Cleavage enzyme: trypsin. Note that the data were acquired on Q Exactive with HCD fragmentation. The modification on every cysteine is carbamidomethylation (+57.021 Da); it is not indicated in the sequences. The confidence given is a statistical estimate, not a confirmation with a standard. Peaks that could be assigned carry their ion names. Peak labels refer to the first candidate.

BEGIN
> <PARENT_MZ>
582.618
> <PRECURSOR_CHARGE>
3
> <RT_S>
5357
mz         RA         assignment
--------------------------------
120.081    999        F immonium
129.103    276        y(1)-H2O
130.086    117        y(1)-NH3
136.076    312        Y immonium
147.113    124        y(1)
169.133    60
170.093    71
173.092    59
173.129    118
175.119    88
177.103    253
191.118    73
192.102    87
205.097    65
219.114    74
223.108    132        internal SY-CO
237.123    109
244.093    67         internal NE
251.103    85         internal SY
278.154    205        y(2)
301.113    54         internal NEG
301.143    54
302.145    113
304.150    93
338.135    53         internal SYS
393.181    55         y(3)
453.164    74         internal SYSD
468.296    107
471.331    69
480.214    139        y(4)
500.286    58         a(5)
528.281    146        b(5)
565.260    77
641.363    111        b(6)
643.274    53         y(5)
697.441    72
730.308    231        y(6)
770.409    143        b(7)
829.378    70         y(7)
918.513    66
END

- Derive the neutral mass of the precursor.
  Neutral mass: 1744.832 Da; formula: (m/z − 1.00728) × 3.

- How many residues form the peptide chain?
  Length: 15 residues.

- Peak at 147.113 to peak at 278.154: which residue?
  The gap equals 131.041 and corresponds to methionine (M), which has a residue mass of 131.040.

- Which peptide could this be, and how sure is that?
  KNEGVIEFVSYSDMK
Confidence in the match: strong
Next best: n/a

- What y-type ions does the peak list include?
  y1, y2, y3, y4, y5, y6 and y7.

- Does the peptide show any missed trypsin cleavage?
  The sequence shows 1: after K1.

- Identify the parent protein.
  Serine/arginine-rich splicing factor 4 (SRSF4, Q08170), residues 140 to 154.